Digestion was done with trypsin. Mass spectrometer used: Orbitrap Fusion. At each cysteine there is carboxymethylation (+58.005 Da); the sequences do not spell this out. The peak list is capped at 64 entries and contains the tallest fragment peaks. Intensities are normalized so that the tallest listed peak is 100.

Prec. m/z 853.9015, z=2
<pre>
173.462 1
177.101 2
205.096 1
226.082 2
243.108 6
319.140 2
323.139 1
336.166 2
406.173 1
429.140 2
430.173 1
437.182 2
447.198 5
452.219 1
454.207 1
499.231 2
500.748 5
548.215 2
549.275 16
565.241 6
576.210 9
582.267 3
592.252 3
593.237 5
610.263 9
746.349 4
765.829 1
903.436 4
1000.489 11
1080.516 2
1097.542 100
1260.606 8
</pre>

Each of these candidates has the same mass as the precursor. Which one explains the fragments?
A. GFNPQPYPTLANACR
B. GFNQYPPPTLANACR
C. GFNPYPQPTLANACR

Choice B (GFNQYPPPTLANACR).

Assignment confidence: high
Peak labels: 177.101 is a2, 205.096 is b2, 243.108 is NQ internal, 319.140 is b3, 406.173 is NQY internal, 430.173 is b4-NH3, 447.198 is b4, 452.219 is y8++, 500.748 is y9++, 549.275 is y10++, 582.267 is a5, 592.252 is y5, 593.237 is b5-NH3, 610.263 is b5, 903.436 is y8, 1000.489 is y9, 1080.516 is y10-NH3, 1097.542 is y10, 1260.606 is y11